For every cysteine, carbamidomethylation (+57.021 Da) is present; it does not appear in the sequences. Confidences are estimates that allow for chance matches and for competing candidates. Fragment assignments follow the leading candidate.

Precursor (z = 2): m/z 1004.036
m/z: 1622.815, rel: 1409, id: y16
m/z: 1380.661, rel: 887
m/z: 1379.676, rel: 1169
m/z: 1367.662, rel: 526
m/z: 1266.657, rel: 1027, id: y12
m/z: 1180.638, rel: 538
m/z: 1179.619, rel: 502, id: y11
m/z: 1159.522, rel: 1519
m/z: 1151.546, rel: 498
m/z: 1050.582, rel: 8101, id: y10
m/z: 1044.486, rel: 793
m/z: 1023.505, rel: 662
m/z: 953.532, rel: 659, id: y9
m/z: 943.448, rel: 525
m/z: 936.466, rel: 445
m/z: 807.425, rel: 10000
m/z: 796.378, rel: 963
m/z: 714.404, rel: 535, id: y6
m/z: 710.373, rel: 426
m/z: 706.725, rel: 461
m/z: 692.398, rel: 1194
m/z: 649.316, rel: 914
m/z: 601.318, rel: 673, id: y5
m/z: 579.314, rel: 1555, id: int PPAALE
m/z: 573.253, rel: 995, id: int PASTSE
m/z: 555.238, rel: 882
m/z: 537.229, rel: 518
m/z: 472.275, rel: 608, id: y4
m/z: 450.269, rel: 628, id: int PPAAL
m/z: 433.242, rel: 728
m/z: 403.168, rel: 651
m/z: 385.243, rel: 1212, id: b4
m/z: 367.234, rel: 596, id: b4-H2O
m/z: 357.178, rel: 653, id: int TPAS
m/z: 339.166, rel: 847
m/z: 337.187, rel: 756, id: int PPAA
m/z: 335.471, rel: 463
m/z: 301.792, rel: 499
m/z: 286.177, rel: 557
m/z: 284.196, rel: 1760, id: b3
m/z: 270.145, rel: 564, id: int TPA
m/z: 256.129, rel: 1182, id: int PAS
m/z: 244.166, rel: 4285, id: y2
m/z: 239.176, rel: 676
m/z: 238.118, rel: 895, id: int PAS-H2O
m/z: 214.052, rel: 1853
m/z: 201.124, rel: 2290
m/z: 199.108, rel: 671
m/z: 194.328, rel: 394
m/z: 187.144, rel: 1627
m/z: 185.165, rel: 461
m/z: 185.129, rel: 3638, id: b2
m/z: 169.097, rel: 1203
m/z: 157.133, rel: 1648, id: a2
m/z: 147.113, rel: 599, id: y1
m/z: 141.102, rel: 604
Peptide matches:
- ALVTPASTSEPPAALELDPK | 99%
Modifications: none
Chemical formula: C89H147N21O31
Calculated monoisotopic mass: 2006.0572 Da
Backbone bonds with an ion: 12 of 19
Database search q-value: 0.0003
Protein match: Receptor expression-enhancing protein 6 (Reep6, Q9JM62)
Residues: 182-201
Stretches of unproven order: A1-L2, P5-T8, P12-A14, L17-D18

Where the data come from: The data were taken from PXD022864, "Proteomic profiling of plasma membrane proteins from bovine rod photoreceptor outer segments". Organisms in this study: Bos taurus and Mus musculus. Experimental condition: material: retina serial section; section number: 3. Digest: trypsin. MS/MS on Q Exactive HF, fragmentation by HCD.